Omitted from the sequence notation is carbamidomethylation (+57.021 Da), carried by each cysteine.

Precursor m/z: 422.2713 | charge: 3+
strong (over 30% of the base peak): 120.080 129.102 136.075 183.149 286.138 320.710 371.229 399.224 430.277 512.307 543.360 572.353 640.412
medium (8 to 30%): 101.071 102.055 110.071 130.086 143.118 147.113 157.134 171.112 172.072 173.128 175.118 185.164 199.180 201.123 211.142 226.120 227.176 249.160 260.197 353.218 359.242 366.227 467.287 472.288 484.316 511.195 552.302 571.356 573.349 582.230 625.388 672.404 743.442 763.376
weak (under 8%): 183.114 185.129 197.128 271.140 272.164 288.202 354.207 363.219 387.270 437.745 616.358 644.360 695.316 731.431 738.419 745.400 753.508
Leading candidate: IGDLILPIAAIR
Estimated confidence: 75%
Other possibilities: LGDLILPIAAIR [25%]
Mass alone cannot separate the I and L versions.
Observed mass: 1263.792 Da
Annotation under the best match: 175.118: y1, 288.202: y2, 359.242: y3, 430.277: y4, 543.360: y5, 640.412: y6, 320.710: y6^2, 171.112: b2, 286.138: b3, 399.224: b4, 512.307: b5, 625.388: b6, 143.118: a2, 371.229: a4, 484.316: a5, 157.134: int. IA-CO, 183.149: int. LP-CO, 185.129: int. IA, 199.180: int. LI-CO, 211.142: int. LP, 227.176: int. LI, 353.218: int. PIAA

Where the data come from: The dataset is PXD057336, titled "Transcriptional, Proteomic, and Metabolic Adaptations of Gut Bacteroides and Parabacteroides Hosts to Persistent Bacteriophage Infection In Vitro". Digest: trypsin. Instrument = Orbitrap Exploris 480; fragmentation = HCD.